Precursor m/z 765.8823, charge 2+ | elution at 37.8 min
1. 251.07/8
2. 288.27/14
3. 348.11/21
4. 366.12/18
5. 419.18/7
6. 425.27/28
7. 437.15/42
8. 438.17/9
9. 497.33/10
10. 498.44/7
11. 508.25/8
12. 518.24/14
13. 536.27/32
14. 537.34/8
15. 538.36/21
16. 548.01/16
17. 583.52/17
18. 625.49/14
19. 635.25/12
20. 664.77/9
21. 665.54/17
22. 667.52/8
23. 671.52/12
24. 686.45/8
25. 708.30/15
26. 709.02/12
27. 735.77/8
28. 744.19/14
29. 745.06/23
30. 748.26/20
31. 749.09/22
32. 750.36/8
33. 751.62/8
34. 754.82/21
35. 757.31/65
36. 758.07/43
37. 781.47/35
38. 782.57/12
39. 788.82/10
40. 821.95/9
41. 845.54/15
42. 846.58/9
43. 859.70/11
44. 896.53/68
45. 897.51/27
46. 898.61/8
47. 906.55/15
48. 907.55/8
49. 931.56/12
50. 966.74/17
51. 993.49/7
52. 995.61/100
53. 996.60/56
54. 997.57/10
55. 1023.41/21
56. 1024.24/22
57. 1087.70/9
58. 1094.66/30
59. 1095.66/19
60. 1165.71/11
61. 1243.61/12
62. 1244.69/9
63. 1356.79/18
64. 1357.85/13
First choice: DSYAVVDNELHLR 99%
Modified residues: none | Chemical formula: C66H103N19O23 | Calculated monoisotopic mass: 1529.7474 Da | Cleavages seen: 10 of 12 | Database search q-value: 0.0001 | Observed mass: 1529.750 Da
Fragment annotation: 288.27 (y2+), 425.27 (y3+), 538.36 (y4+), 667.52 (y5+), 781.47 (y6+), 896.53 (y7+), 995.61 (y8+), 1094.66 (y9+), 548.01 (y9++), 1165.71 (y10+), 583.52 (y10++), 366.12 (b3+), 437.15 (b4+), 536.27 (b5+), 635.25 (b6+), 750.36 (b7+), 993.49 (b9+), 1243.61 (b11+), 1356.79 (b12+), 348.11 (b3-H2O+), 419.18 (b4-H2O+), 518.24 (b5-H2O+), 508.25 (a5+), 757.31 (precursor-H2O++), 438.17 (b4+ isotope), 537.34 (b5+ isotope), 782.57 (y6+ isotope), 897.51 (y7+ isotope), 996.60 (y8+ isotope), 1095.66 (y9+ isotope), 1244.69 (b11+ isotope), 1357.85 (b12+ isotope)

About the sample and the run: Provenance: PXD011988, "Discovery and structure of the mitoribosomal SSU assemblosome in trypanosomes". The analysed material came from Trypanosoma brucei brucei TREU927. Sample details: strain: TREU927; material: affinity-purified mitoribosomal small subunit assembly intermediate. The proteins underwent trypsin digestion. The instrument in this experiment was LTQ Orbitrap Elite. MS2 resolution: low (0.5 m/z tolerance).